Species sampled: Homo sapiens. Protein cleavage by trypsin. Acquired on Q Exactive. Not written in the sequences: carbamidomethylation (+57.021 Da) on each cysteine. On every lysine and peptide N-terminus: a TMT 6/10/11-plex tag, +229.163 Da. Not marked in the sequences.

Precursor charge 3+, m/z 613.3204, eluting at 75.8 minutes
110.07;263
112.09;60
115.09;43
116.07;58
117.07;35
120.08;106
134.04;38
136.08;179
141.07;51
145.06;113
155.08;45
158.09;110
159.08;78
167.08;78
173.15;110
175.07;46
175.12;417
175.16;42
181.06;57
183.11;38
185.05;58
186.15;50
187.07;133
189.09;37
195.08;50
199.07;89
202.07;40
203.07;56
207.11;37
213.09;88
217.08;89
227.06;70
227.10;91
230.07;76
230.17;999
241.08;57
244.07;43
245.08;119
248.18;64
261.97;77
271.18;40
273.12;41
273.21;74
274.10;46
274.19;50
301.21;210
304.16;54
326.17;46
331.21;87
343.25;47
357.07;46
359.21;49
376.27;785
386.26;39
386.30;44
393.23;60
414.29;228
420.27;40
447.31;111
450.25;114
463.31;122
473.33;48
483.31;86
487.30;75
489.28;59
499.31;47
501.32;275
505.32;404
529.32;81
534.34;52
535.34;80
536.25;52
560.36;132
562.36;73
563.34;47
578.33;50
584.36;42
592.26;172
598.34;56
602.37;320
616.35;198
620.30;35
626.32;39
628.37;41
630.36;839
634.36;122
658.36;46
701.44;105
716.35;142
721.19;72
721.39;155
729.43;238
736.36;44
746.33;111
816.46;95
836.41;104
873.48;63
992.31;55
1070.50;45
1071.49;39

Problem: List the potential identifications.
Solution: {"ALSEVSGEDSEEK": "99%"}

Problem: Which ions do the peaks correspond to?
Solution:
230.17 whole tag
273.21 a1
274.10 internal SGE
301.21 b1
376.27 y1
386.30 a2
414.29 b2
473.33 a3
483.31 b3-18
487.30 y2-18
501.32 b3
505.32 y2
602.37 a4
616.35 y3-18
630.36 b4
634.36 y3
701.44 a5
721.39 y4
729.43 b5
816.46 b6
836.41 y5
873.48 b7